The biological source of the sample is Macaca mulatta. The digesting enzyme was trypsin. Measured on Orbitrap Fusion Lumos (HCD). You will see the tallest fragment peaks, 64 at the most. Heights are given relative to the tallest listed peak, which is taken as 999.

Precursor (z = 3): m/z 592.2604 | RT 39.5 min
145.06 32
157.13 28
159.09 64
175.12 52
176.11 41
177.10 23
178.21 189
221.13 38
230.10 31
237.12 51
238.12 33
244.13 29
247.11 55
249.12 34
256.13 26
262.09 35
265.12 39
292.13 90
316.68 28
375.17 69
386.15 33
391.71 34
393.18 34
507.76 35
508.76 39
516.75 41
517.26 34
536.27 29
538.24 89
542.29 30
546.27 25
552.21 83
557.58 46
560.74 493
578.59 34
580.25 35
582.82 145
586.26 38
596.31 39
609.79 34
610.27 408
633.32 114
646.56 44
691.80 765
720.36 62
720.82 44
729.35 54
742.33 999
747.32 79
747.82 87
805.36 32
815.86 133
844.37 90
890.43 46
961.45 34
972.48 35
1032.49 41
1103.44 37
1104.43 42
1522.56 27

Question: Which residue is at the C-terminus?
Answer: Residue: arginine (R).

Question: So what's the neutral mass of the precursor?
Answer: 1773.759 Da, from (m/z − 1.00728) × 3.

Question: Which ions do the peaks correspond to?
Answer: 175.12 = y1 +R | 560.74 = y9 2+ | 610.27 = y10 2+ +V | 691.80 = y11 2+ +Y | 742.33 = y12 2+ +T | 815.86 = y13 2+ +F | 844.37 = y14 2+ +G | 145.06 = b2 +SG | 292.13 = b3 +F | 393.18 = b4 +T | 1103.44 = y9-NH3 | 375.17 = b4-H2O | 538.24 = b5-H2O | 586.26 = parent-H2O 3+ | 221.13 = internal-FT-CO | 237.12 = internal-TY-CO | 247.11 = internal-TY-H2O | 249.12 = internal-FT | 265.12 = internal-TY

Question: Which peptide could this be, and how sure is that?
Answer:
  SGFTYVPREGEC(cam)C(cam)GR - very strong, 99%
Probable second peptide in the scan: ATTVTGTPC(cam)QEWAAQEPHSHR (4+, m/z 591.77): 536.27 = y4 | 633.32 = y5 | 890.43 = y7 | 1032.49 = y9